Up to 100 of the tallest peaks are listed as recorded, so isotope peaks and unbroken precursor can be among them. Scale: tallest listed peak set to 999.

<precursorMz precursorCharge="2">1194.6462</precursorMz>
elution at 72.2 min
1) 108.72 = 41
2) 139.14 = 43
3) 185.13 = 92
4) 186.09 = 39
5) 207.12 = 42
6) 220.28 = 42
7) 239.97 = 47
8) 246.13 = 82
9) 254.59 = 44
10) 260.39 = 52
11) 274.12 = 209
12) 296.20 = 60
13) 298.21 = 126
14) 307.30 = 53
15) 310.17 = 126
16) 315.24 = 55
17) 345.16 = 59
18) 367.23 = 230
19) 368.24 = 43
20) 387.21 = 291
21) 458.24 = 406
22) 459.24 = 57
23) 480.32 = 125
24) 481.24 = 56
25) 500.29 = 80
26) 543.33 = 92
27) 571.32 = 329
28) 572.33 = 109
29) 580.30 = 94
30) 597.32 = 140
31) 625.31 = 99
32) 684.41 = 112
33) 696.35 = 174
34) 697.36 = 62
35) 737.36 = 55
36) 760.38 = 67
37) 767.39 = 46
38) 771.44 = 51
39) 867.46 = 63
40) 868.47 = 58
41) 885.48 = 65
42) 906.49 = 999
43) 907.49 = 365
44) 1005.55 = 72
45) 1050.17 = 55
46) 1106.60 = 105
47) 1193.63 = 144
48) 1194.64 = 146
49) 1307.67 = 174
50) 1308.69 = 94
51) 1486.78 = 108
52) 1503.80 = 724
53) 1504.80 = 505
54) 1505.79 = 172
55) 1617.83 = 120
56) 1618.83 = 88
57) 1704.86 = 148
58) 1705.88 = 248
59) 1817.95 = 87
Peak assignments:
- 310.17: y2
- 625.31: y5
- 696.35: y6
- 906.49: y8
- 1005.55: y9
- 1106.60: y10
- 597.32: y11++
- 1307.67: y12
- 1503.80: y14
- 1617.83: y15
- 1704.86: y16
- 1817.95: y17
- 185.13: b2
- 298.21: b3
- 458.24: b4
- 571.32: b5
- 684.41: b6
- 771.44: b7
- 885.48: b8
- 1486.78: y14-NH3
- 867.46: b8-H2O
- 543.33: a5
- 1194.64: precursor++
- 246.13: internal IC[+57.0215]-CO
- 274.12: internal IC[+57.0215]
- 387.21: internal IIC[+57.0215]
- 500.29: internal IIC[+57.0215]I
- 459.24: b4 M+1
- 572.33: b5 M+1
- 697.36: y6 M+1
- 868.47: b8-H2O M+1
- 907.49: y8 M+1
- 1504.80: y14 M+1
- 1505.79: y14 M+2
- 1618.83: y15 M+1
- 1705.88: y16 M+1
Candidates:
  AIIC[+57.0215]IISNPVNSTVPIASEVYK: 99%
PTMs: carbamidomethylation on C4
Elemental formula: C107H178N26O33S
Calculated monoisotopic mass: 2387.2770 Da
Error: +0.3 ppm
From protein: Malate dehydrogenase (LOC116287870, A0A6P8H4G2)
Protein positions: 140-161

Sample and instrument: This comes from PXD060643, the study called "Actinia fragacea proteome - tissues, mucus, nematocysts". Sample organism: Actinia fragacea. Sample details: extract: SDT buffer protein extract, trypsin digest. Cleaved with trypsin. The experiment used Q Exactive HF as its mass spectrometer.